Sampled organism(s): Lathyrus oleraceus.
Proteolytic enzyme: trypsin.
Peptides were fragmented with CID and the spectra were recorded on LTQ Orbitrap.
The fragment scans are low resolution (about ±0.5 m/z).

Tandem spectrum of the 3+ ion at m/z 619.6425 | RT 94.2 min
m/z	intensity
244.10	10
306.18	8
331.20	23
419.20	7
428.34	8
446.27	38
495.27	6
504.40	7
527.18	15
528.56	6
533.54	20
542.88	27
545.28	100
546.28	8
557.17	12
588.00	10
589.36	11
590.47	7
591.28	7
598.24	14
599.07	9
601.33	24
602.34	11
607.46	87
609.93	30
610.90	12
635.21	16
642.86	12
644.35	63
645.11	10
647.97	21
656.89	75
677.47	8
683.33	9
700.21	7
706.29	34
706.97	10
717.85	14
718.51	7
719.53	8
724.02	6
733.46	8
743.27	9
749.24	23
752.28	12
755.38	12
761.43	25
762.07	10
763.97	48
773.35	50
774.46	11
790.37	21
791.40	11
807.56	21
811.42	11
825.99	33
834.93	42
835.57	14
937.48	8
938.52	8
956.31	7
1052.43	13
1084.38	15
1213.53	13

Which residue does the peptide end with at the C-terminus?
The residue is lysine (K).

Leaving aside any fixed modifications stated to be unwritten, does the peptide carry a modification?
Negative.

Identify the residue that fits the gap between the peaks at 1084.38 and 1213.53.
Measured gap 129.15 versus residue mass 129.04: a match to glutamate (E).

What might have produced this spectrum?
- GMFSFLKDSAEVVDSPK	99%

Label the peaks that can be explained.
244.10: y2 | 331.20: y3 | 446.27: y4 | 545.28: y5 | 644.35: y6 | 773.35: y7 | 588.00: y11^2 | 717.85: y13^2 | 761.43: y14^2 | 834.93: y15^2 | 557.17: y15^3 | 683.33: b6 | 811.42: b7 | 1084.38: b10 | 542.88: b10^2 | 1213.53: b11 | 607.46: b11^2 | 656.89: b12^2 | 706.29: b13^2 | 763.97: b14^2 | 807.56: b15^2 | 825.99: y15-H2O^2 | 598.24: b11-H2O^2 | 647.97: b12-H2O^2 | 546.28: y5 13C | 774.46: y7 13C

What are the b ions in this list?
b6, b7, b10, b11, b12, b13, b14 and b15.

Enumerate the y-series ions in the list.
y2, y3, y4, y5, y6, y7, y11, y13, y14 and y15.